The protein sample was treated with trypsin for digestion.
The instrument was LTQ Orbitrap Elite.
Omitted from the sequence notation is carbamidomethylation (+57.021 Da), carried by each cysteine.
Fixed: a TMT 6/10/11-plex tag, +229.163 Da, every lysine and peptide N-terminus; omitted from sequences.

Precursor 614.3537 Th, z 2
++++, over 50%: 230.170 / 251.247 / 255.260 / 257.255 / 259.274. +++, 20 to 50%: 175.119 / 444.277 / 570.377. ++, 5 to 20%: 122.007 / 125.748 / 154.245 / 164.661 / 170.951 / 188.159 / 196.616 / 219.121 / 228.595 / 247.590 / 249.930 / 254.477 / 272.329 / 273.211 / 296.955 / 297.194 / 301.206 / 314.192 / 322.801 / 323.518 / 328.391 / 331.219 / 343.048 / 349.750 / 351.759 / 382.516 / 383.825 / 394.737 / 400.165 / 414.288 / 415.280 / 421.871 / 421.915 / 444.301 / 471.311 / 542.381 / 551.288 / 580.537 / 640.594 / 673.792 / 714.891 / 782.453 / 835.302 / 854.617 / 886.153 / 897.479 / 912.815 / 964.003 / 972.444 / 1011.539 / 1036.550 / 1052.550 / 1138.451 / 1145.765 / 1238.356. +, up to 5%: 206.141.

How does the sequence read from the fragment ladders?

The neutral mass of the precursor (m/z 614.3537, 2+) is 1226.693 Da.

b series, read from the N-terminus, beginning at a proton (1.007):
b1 301.206: +300.199 = A with the terminal +229.16
b2 414.288: +113.082 = L/I
b3 471.311: +57.023 = G
b4 570.377: +99.066 = V
b6 782.453: +212.076 = tentatively D + P, order unknown
b7 897.479: +115.026 = D
Last b ion to MH+ minus water: 312.21 = maybe R + R

Reading, N- to C-terminus: ALGV(212.076 Da)D(312.21 Da) (unresolved stretches are given as masses). L stands for leucine or isoleucine, which have the same mass.

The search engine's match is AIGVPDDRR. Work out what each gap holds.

PD weighs 212.080, for the gap of 212.076.
RR weighs 312.202, for the gap of 312.21.
The whole peptide comes to 1226.693 Da, against 1226.693 measured.

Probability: 0.99
Peaks accounted for: y1 175.119 | y2 331.219 | b1 301.206 | b2 414.288 | b3 471.311 | b4 570.377 | b6 782.453 | b7 897.479 | y2-NH3 314.192 | b8-NH3 1036.550 | a1 273.211 | a4 542.381 | cleaved tag 230.170